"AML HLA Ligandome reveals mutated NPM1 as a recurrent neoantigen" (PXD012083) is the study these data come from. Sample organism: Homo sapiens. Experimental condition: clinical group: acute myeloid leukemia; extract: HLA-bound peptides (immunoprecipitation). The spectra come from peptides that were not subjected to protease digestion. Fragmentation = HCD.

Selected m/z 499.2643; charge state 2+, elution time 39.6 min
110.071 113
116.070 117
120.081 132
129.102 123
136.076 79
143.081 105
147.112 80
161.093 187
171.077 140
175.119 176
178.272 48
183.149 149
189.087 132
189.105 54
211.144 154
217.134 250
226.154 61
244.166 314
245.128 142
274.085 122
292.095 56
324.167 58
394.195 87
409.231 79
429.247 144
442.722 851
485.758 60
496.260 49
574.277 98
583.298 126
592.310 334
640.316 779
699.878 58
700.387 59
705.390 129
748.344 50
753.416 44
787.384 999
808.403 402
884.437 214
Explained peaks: y1 +R (175.12), y3 +PH (409.23), y4 +S (496.26), y5 +S (583.30), y6 +G (640.32), y7 +F (787.38), y7²⁺ (394.20), y8 +P (884.44), y8²⁺ (442.72), b2 +LP (211.14), a2 (183.15), int PF-CO (217.13), int PF (245.13), imm(H) (110.07), imm(F) (120.08)
Shortlist:
- LPFGSSPHR (confidence 99%)
Modifications: none
Chemical formula: C45H68N14O12
Mass error: -0.1 ppm
Share of listed intensity explained: 58%
Cleavages seen: 7 of 8
Protein: Osteopetrosis-associated transmembrane protein 1 (OSTM1, Q86WC4)
Residues: 33-41
Protein's organism: Homo sapiens
Neutral mass: 996.514 Da
Looks chimeric with: STCIYGGAPK/2 at m/z 498.74, with y1 (147.11), b2 (189.09), y2 (244.17), b3 (292.10), y5 (429.25), y6 (592.31), y7 (705.39), y8 (808.40)